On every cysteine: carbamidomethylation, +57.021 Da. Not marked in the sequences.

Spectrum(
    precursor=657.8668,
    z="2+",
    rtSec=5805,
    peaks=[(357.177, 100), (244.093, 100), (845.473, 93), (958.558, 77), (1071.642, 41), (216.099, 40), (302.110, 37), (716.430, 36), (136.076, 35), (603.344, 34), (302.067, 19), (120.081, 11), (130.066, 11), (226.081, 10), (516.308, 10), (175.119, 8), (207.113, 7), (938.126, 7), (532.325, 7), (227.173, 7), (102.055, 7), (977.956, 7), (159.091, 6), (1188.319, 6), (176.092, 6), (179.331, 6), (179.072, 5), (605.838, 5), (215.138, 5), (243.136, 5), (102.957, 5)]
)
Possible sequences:
  NELIEISEVIR, 0.99
PTMs: none
Calculated monoisotopic mass: 1313.7191 Da
Mass error: -0.0 ppm
Cleavages seen: 6 of 10
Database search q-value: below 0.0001
From protein: D-3-phosphoglycerate dehydrogenase (BSQ49_11115, A0A3Q8CDC4)
Organism: Liquorilactobacillus hordei
Marked peaks: {"Imm-E": 102.055, "y_1": 175.119, "EL-CO internal": 215.138, "a_2": 216.099, "b_2-H2O": 226.081, "LI internal": 227.173, "EL internal": 243.136, "b_2": 244.093, "b_3": 357.177, "y_5": 603.344, "y_6": 716.430, "y_7": 845.473, "y_8": 958.558, "y_9": 1071.642}

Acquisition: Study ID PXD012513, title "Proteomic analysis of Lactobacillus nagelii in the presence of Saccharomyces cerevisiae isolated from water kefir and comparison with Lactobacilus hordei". Digested with trypsin. Fragmentation by HCD; spectra measured on Q Exactive HF.